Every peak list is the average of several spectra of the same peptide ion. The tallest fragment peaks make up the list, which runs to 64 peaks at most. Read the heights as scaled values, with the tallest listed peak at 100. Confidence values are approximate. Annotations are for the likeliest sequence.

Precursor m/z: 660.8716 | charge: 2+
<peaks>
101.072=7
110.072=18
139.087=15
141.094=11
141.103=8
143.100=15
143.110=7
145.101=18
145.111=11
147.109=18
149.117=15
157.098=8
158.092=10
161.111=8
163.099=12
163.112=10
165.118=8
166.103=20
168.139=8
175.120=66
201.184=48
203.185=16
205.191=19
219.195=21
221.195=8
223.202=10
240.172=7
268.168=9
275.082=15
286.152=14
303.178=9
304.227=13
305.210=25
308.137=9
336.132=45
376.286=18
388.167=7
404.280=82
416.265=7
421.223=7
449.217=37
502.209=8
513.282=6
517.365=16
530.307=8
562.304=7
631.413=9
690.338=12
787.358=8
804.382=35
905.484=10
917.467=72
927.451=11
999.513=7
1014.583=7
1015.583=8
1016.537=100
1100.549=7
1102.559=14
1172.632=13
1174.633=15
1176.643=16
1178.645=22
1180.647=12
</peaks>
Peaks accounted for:
- Imm-Q, 101.072
- y1-NH3, 158.092
- y1, 175.120
- y2-NH3, 286.152
- y2, 303.178
- intact tag, 305.210
- a1, 376.286
- internal INC[Carbamidomethyl], 388.167
- b1, 404.280
- y3, 416.265
- internal INC[Carbamidomethyl]N, 502.209
- y4-NH3, 513.282
- b2, 517.365
- y4, 530.307
- b3, 631.413
- y5, 690.338
- y6-NH3, 787.358
- y6, 804.382
- b5, 905.484
- y7, 917.467
Leading candidate: [iTRAQ8plex]-VINC[Carbamidomethyl]NLQR
Estimated probability: 99%
Modified residues: an iTRAQ 8-plex tag on the N-terminus and carbamidomethylation on C4
Molecular formula: C48[13C]7H97N18[15N]O16S
Bonds covered: 7 of 7
Order not shown by the fragments: none

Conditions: The sample was taken from Escherichia coli. Fragmentation by HCD.